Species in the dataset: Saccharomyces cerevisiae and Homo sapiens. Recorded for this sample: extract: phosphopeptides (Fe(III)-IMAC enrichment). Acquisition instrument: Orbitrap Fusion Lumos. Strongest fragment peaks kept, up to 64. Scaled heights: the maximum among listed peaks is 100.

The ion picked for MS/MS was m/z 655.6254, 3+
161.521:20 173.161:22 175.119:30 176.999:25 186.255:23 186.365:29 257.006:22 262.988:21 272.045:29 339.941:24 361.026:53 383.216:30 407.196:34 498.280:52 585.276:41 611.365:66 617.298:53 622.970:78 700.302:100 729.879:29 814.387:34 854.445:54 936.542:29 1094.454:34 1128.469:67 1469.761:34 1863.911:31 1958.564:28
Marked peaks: [(175.119, "y1"), (383.216, "y3"), (585.276, "y5"), (700.302, "y6"), (407.196, "y7++"), (498.280, "b4"), (611.365, "b5"), (854.445, "b7"), (1128.469, "y10-H3PO4"), (622.970, "precursor-H3PO4+++")]
Rank 1: RINNLQDMS(ph)LDSDAHR
Chance of being right: 99%
Mods: phosphorylation on S9 | Matched intensity: 50% | Residues the ladder does not order: R1-N4, Q6-D7, M8-S9, S12-D13, A14-H15